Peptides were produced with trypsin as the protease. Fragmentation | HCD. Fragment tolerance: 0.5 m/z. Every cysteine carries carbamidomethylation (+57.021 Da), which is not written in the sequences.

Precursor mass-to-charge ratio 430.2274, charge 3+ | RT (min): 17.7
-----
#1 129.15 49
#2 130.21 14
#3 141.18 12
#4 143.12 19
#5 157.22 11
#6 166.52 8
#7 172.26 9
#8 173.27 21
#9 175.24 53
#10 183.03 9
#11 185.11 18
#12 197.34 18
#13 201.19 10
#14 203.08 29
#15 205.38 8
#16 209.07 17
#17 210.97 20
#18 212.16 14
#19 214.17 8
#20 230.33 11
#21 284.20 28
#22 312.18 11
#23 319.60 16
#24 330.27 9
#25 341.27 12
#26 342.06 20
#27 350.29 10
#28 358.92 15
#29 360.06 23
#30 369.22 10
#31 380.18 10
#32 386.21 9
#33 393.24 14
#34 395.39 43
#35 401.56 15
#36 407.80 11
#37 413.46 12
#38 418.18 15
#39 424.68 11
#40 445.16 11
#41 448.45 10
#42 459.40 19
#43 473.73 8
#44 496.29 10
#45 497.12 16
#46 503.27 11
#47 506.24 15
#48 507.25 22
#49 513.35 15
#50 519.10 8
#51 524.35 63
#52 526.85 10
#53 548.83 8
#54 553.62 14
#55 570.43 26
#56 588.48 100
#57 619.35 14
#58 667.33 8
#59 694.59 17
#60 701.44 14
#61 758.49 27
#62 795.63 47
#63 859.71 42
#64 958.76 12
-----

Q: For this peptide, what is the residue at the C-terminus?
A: Arginine (R).

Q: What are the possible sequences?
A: KTTVTGIEM(+15.99)HR
Confidence: 0.99
Competing matches: -

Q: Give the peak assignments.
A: 175.24 -> y1 | 312.18 -> y2 | 459.40 -> y3 | 701.44 -> y5 | 758.49 -> y6 | 859.71 -> y7 | 958.76 -> y8 | 230.33 -> b2 | 166.52 -> b3^2 | 548.83 -> b10-H2O^2 | 570.43 -> y4-H2O or b6-H2O | 588.48 -> y4 or b6 | 424.68 -> precursor-H2O^3

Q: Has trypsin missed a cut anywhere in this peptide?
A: The count is 1, after K1.